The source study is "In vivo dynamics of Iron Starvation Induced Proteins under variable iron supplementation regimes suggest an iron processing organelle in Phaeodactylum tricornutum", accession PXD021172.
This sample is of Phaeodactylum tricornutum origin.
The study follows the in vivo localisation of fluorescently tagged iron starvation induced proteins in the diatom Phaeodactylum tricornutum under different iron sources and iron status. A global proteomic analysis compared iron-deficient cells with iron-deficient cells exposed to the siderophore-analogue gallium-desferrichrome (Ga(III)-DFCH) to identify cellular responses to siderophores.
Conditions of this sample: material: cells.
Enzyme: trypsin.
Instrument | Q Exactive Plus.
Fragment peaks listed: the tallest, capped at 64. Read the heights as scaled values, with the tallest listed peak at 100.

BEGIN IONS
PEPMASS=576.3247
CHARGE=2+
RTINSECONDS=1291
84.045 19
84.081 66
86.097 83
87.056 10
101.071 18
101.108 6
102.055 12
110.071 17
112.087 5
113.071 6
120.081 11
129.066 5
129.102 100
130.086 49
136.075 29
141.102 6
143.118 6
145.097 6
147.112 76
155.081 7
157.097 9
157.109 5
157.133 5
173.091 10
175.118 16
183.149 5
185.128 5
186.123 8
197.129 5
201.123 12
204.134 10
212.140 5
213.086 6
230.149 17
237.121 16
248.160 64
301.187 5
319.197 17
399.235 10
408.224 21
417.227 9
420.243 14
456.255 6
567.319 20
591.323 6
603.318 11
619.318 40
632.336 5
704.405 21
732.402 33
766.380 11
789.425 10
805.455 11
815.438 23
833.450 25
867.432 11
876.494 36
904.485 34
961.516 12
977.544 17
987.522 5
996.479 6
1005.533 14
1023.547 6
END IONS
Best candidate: RLEGYITATK - 99%
Molecular formula: C51H86N14O16
Theoretical neutral mass: 1150.6346 Da
Mass error: +0.2 ppm
Bond coverage: 7 of 9
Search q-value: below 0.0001
Protein match: Histidine biosynthesis HisG C-terminal domain-containing protein (PTTT1_LOCUS27229, A0A8J9X5P9)
Precursor neutral mass: 1150.635 Da
Order not fixed by the main ion series: R1-E3
Fragment annotation: 129.10 y1-H2O, 86.10 imm(L/I), 147.11 y1, 84.08 imm(K-NH3), 248.16 y2, 130.09 y1-NH3, 619.32 b5, 876.49 a8, 904.49 b8, 732.40 b6, 136.08 imm(Y), 833.45 b7, 815.44 b7-H2O, 704.41 a6, 408.22 b7-H2O^2+, 567.32 precursor-H2O^2+, 84.05 imm(E-H2O), 319.20 y3, 977.54 a9, 230.15 y2-H2O, 1005.53 b9, 420.24 y4, 102.06 imm(E), 805.46 a7, 173.09 int. TA, 399.24 b3, 417.23 b7^2+, 155.08 int. TA-H2O, 456.26 b4, 145.10 int. TA-CO, 101.11 imm(K), 591.32 a5, 987.52 b9-H2O, 112.09 imm(R-NH3), 301.19 y3-H2O